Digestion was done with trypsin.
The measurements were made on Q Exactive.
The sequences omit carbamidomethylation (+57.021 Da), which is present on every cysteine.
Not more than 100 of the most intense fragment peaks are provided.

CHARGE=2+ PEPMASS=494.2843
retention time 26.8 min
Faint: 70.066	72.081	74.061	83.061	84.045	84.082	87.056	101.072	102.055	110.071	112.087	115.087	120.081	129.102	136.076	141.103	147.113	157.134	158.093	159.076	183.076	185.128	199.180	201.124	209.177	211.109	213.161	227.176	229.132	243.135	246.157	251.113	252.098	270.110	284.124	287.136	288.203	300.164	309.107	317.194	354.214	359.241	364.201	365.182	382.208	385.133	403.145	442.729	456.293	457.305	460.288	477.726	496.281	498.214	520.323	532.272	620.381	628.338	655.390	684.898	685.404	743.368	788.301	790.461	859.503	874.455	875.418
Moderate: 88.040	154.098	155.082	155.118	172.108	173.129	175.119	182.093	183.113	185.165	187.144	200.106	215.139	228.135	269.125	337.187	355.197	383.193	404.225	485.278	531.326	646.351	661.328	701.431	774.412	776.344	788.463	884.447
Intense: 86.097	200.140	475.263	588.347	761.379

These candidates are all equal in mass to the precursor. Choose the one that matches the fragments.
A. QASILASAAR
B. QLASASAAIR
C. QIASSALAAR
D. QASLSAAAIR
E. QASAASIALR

Candidate A.

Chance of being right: 0.99
Peaks accounted for: [(175.12, "y(1) +R"), (246.16, "y(2) +A"), (317.19, "y(3) +A"), (404.23, "y(4) +S"), (475.26, "y(5) +A"), (588.35, "y(6) +L"), (701.43, "y(7) +I"), (788.46, "y(8) +S"), (859.50, "y(9) +A"), (200.11, "b(2) +QA"), (287.14, "b(3) +S"), (158.09, "y(1)-NH3"), (229.13, "y(2)-NH3"), (300.16, "y(3)-NH3"), (182.09, "b(2)-H2O"), (183.08, "b(2)-NH3"), (269.13, "b(3)-H2O"), (270.11, "b(3)-NH3"), (382.21, "b(4)-H2O"), (383.19, "b(4)-NH3"), (496.28, "b(5)-NH3"), (101.07, "a(1)"), (172.11, "a(2)"), (485.28, "prec-H2O^2"), (157.13, "int(LA-CO)"), (159.08, "int(AS)"), (173.13, "int(SI-CO)"), (183.11, "int(SI-H2O)"), (185.13, "int(LA)"), (199.18, "int(IL-CO)"), (201.12, "int(SI)"), (227.18, "int(IL)"), (84.05, "Imm-Q-NH3"), (86.10, "Imm-L/I"), (112.09, "Imm-R-NH3")]